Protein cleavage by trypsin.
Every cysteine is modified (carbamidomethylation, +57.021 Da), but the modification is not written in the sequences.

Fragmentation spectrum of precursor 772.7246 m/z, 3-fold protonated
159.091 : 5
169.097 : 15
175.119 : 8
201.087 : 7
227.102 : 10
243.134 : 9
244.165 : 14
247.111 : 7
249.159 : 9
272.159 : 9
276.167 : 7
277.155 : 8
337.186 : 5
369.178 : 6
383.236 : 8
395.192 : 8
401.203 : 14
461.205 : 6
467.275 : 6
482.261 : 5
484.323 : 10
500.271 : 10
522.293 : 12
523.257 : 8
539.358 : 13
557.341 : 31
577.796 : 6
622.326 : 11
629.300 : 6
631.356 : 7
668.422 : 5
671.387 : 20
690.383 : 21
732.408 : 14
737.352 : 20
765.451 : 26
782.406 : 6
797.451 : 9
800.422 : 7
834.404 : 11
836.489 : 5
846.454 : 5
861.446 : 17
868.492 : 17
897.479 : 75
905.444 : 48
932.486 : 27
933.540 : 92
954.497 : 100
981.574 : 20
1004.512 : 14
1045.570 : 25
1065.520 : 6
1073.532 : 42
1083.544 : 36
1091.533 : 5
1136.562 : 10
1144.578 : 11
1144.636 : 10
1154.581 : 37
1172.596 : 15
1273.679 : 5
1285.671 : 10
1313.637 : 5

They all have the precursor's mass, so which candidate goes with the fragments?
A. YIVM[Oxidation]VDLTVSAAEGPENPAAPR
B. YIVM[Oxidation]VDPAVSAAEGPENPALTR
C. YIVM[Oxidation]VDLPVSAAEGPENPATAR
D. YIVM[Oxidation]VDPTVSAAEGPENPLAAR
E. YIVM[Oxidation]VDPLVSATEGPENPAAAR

The answer is YIVM[Oxidation]VDPAVSAAEGPENPALTR, option B. b and y ions matched in the spectrum: 5 for A, 17 for B, 5 for C, 6 for D and 6 for E.

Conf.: firm, 99%
Peak labels:
y1 +R 175.119
y2 +T 276.167
y5 +PAL 557.341
y6 +N 671.387
y7 +E 800.422
y8 +P 897.479
y9 +G 954.497
y10 +E 1083.544
y11 +A 1154.581
y11²⁺ 577.796
b2 +YI 277.155
b4 +VM[Oxidation] 523.257
b5 +V 622.326
b6 +D 737.352
b7 +P 834.404
b8 +A 905.444
b9 +V 1004.512
y11-H2O 1136.562
b10-H2O 1073.532
b11-H2O 1144.578
a2 249.159
PA internal 169.097
AE internal 201.087
PE internal 227.102
VM[Oxidation] internal 247.111
VM[Oxidation]VD internal 461.205